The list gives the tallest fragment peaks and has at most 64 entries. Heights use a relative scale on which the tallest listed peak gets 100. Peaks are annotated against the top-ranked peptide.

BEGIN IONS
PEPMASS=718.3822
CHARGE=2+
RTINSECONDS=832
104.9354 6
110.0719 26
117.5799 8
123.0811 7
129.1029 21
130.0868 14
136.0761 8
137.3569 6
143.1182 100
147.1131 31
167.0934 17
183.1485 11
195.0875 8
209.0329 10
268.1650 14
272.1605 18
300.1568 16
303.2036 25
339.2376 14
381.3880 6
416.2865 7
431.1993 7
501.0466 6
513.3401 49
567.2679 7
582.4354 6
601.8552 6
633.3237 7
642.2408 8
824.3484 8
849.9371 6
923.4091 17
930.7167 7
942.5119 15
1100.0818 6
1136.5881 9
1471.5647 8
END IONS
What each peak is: 110.0719 = H immonium, 129.1029 = y1-H2O, 130.0868 = y1-NH3, 143.1182 = a1, 147.1131 = y1, 167.0934 = int GH-CO, 195.0875 = int GH, 268.1650 = int PIG, 272.1605 = a2, 300.1568 = b2, 303.2036 = y3, 416.2865 = y4, 513.3401 = y5, 633.3237 = y12^2, 824.3484 = b7, 923.4091 = b8, 942.5119 = y9, 1136.5881 = y11
Suggested sequence: (+57.02)-IEGHTDNVPIGVK
Chance of being right: 0.80
Alternatives: nothing close
Measured neutral mass: 1434.750 Da

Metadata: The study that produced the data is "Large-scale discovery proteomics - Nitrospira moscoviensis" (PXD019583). Species: Nitrospira moscoviensis. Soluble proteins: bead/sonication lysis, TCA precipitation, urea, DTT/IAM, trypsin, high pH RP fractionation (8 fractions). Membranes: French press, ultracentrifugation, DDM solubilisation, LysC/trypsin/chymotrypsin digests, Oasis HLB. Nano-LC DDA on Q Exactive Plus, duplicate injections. Experimental condition: strain: M-1; genome: NZ_CP011801.1; material: cells; medium: NOB mineral salts medium with nitrite; setting: membrane bioreactor, steady state; extract: membrane protein fraction (DDM solubilised). Proteins were digested with trypsin.